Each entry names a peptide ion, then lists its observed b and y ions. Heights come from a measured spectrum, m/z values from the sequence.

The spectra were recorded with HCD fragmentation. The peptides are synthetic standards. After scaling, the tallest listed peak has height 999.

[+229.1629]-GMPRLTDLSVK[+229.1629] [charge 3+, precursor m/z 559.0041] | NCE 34
287.192|10 (b1); 336.197|110 (b4^2); 376.276|170 (y1); 418.232|60 (b2); 443.263|10 (b6^2); 475.344|100 (y2); 500.776|999 (b7^2); 557.318|40 (b8^2); 562.376|180 (y3); 600.834|40 (b9^2);
629.390|30 (y9^2); 650.368|20 (b10^2); 675.460|290 (y4); 790.487|30 (y5); 891.535|20 (y6); 1000.545|10 (b7)

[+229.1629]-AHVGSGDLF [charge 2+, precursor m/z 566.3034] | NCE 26
166.086|30 (y1); 279.170|30 (y2); 297.682|10 (b4^2); 341.198|30 (b5^2); 369.708|20 (b6^2); 427.222|999 (b7^2); 438.266|70 (b2); 483.764|420 (b8^2); 537.335|70 (b3); 594.356|30 (b4);
595.272|10 (y6); 681.388|20 (b5); 694.341|10 (y7); 738.410|20 (b6); 853.437|180 (b7); 966.521|50 (b8)

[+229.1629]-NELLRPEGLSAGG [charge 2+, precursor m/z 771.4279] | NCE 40
133.061|247 (y2); 204.098|123 (y3); 291.130|67 (y4); 344.213|393 (b1); 404.214|34 (y5); 473.256|887 (b2); 476.793|67 (b6^2); 541.314|348 (b7^2); 569.825|146 (b8^2); 586.340|999 (b3);
626.367|146 (b9^2); 669.883|281 (b10^2); 687.331|370 (y8); 699.424|640 (b4); 705.401|123 (b11^2); 733.912|67 (b12^2); 843.432|135 (y9); 855.525|101 (b5); 956.516|202 (y10); 1069.600|382 (y11);
1081.620|45 (b7); 1138.642|79 (b8); 1198.643|180 (y12); 1251.726|34 (b9)

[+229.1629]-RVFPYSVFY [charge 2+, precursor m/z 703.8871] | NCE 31
182.081|140 (y1); 329.150|490 (y2); 365.234|50 (b4^2); 386.271|40 (b1); 446.766|130 (b5^2); 485.340|30 (b2); 490.282|849 (b6^2); 539.816|999 (b7^2); 613.350|729 (b8^2); 632.408|130 (b3);
729.461|10 (b4); 775.366|40 (y6); 892.524|100 (b5); 922.435|10 (y7); 979.556|450 (b6); 1078.625|509 (b7); 1225.693|70 (b8)

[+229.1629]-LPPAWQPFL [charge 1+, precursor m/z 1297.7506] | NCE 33
279.170|70 (y2); 343.254|629 (b1); 376.223|140 (y3); 440.307|170 (b2); 504.282|40 (y4); 537.360|10 (b3); 608.397|240 (b4); 794.476|290 (b5); 858.451|40 (y7); 922.535|400 (b6);
955.504|999 (y8); 1166.656|30 (b8)

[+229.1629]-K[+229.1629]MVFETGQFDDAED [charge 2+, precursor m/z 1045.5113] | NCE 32
134.045|10 (y1); 263.087|20 (y2); 334.124|20 (y3); 587.428|150 (b1); 626.362|180 (b7^2); 690.391|629 (b8^2); 711.247|30 (y6); 718.469|130 (b2); 763.926|200 (b9^2); 817.537|180 (b3);
821.439|480 (b10^2); 878.953|999 (b11^2); 914.471|270 (b12^2); 964.605|100 (b4); 978.992|160 (b13^2); 1093.648|180 (b5); 1194.696|80 (b6); 1251.717|70 (b7); 1379.776|90 (b8); 1526.844|20 (b9);
1641.871|10 (b10)

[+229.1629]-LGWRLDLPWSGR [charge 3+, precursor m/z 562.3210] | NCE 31
175.119|70 (y1); 232.140|10 (y2); 301.656|80 (y5^2); 319.172|20 (y3); 343.254|30 (b1); 358.198|10 (y6^2); 371.732|110 (b4^2); 400.276|20 (b2); 485.787|999 (b6^2); 505.252|40 (y4);
542.329|180 (b7^2); 586.355|50 (b3); 590.856|40 (b8^2); 602.305|320 (y5); 671.854|70 (y11^2); 683.895|90 (b9^2); 715.389|470 (y6); 727.411|90 (b10^2); 755.922|80 (b11^2); 830.416|50 (y7);
943.500|70 (y8)

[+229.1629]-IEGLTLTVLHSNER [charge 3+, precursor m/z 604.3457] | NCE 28
175.119|110 (y1); 321.651|410 (y5^2); 343.254|20 (b1); 378.193|260 (y6^2); 418.204|70 (y3); 427.728|130 (y7^2); 472.297|30 (b2); 478.251|180 (y8^2); 505.237|470 (y4); 529.318|60 (b3);
534.793|80 (y9^2); 642.295|999 (y5); 642.402|220 (b4); 653.900|150 (b10^2); 697.416|50 (b11^2); 743.450|400 (b5); 755.379|559 (y6); 818.959|70 (b13^2); 854.448|220 (y7); 856.534|190 (b6);
955.496|210 (y8); 957.582|200 (b7); 1056.650|90 (b8); 1068.580|30 (y9); 1169.734|120 (b9)

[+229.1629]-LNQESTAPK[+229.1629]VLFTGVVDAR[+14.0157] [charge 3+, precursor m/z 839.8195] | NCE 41
189.135|300 (y1); 260.172|999 (y2); 343.254|130 (b1); 375.199|20 (y3); 457.297|80 (b2); 585.356|60 (b3); 630.357|20 (y6); 714.398|140 (b4); 731.405|30 (y7); 763.951|40 (b10^2);
772.972|40 (y12^2); 801.430|50 (b5); 808.490|10 (y13^2); 820.493|30 (b11^2); 878.473|30 (y8); 894.027|10 (b12^2); 902.478|50 (b6); 973.062|10 (b14^2); 973.515|80 (b7); 991.557|40 (y9);
1090.625|20 (y10)

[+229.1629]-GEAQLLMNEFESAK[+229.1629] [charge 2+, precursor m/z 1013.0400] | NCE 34
287.192|130 (b1); 376.276|729 (y1); 416.234|509 (b2); 447.313|300 (y2); 487.271|360 (b3); 534.345|659 (y3); 615.330|999 (b4); 663.387|280 (y4); 728.414|909 (b5); 810.456|340 (y5);
841.498|769 (b6); 939.498|150 (y6); 972.539|310 (b7); 1053.541|300 (y7); 1086.582|140 (b8); 1184.582|330 (y8); 1215.624|120 (b9); 1297.666|220 (y9); 1362.693|40 (b10); 1410.750|80 (y10);
1491.735|80 (b11); 1538.809|40 (y11); 1578.767|20 (b12); 1609.846|40 (y12); 1649.804|20 (b13)

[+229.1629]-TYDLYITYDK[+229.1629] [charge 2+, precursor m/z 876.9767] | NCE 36
331.218|210 (b1); 376.276|809 (y1); 491.303|160 (y2); 494.281|130 (b2); 609.308|999 (b3); 654.366|190 (y3); 722.392|450 (b4); 755.414|390 (y4); 868.498|310 (y5); 885.456|529 (b5);
998.540|260 (b6); 1031.561|190 (y6); 1099.587|100 (b7); 1144.645|230 (y7); 1259.672|80 (y8); 1377.678|170 (b9); 1422.735|80 (y9)

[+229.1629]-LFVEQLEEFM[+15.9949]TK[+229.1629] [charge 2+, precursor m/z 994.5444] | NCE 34
343.254|989 (b1); 376.276|829 (y1); 477.323|450 (y2); 490.323|999 (b2); 589.391|559 (b3); 624.359|180 (y3); 718.434|529 (b4); 771.427|130 (y4); 846.492|589 (b5); 959.576|519 (b6);
1029.512|170 (y6); 1088.619|410 (b7); 1142.596|130 (y7); 1217.661|559 (b8); 1270.655|110 (y8); 1364.730|250 (b9); 1399.698|110 (y9)